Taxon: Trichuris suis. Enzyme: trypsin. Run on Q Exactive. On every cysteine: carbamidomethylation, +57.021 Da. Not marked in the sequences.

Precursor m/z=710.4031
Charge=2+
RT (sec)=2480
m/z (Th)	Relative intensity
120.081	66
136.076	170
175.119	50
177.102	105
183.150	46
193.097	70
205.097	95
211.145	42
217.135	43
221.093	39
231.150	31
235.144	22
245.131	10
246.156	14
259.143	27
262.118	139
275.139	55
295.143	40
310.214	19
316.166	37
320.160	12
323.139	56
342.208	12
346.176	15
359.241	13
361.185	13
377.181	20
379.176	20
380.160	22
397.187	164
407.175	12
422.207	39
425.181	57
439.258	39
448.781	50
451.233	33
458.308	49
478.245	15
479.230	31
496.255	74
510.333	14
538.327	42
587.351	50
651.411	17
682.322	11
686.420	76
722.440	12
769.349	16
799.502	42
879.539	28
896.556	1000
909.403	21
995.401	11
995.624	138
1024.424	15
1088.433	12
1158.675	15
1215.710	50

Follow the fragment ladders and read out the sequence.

Since the precursor at m/z 710.4031 has charge 2+, its neutral mass is 1418.792 Da.

For the y series, read from the C-terminus and start from water plus a proton (19.018):
y1 175.119: +156.101 = R
y2 246.156: +71.037 = A
y3 359.241: +113.085 = L/I
y4 458.308: +99.067 = V
y5 587.351: +129.043 = E
y6 686.420: +99.069 = V
y7 799.502: +113.082 = L/I
y8 896.556: +97.054 = P
y9 995.624: +99.068 = V
y11 1215.710: +220.086 = tentatively G + Y, order unknown
Last y ion to whole peptide (MH+): 204.09 = tentatively F + G, order unknown

From a start of one proton (1.007), the b ions read from the N-terminal end:
b2 205.097: +204.090 = tentatively F + G, order unknown
b3 262.118: +57.021 = G
b4 425.181: +163.063 = Y

Combined: <gap 204.090>GYVPLVEVLAR. These steps give only the mass of each gap. L is written for L/I.

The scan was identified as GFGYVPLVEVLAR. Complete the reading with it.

Gap 204.090 -> GF (204.090)
Calculated mass 1418.792 Da; observed 1418.792 Da.

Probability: 0.99
Annotation: 120.081 -> immonium F, 136.076 -> immonium Y, 175.119 -> y1, 177.102 -> a2, 183.150 -> internal PL-CO, 193.097 -> internal GY-CO, 205.097 -> b2, 211.145 -> internal PL, 221.093 -> internal GY, 246.156 -> y2, 262.118 -> b3, 310.214 -> internal VPL, 320.160 -> internal GYV, 359.241 -> y3, 397.187 -> a4, 407.175 -> b4-H2O, 425.181 -> b4, 439.258 -> internal PLVE, 448.781 -> y8(2+), 458.308 -> y4, 538.327 -> internal PLVEV, 587.351 -> y5, 651.411 -> internal PLVEVL, 686.420 -> y6, 799.502 -> y7, 896.556 -> y8, 995.624 -> y9, 1215.710 -> y11